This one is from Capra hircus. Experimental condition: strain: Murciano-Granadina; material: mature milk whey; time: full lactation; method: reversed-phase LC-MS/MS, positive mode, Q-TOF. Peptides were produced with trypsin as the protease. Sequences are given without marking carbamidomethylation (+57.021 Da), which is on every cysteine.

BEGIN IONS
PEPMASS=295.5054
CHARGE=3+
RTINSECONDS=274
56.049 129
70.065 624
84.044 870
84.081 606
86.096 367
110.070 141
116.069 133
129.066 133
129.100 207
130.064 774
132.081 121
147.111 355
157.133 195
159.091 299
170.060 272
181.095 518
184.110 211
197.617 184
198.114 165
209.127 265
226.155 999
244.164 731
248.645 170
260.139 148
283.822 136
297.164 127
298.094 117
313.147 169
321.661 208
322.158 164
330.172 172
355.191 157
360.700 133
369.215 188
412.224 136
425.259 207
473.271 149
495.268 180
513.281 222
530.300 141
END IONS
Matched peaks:
147.111 y1
244.164 y2
473.271 y4
226.155 b2
513.281 b4
209.127 b2-NH3
197.617 b3-H2O^2
495.268 b4-H2O
70.065 Imm-P
84.044 Imm-Q-NH3
84.081 Imm-K-NH3
159.091 Imm-W
Call: KPWTQPK
How sure: 0.95
Modified residues: none
Molecular formula: C42H65N11O10
Mass error: +3.1 ppm
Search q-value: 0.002
Measured neutral mass: 883.494 Da
Peptide ends: one end was not made by the enzyme
Residues whose order the peaks leave open: K1-P2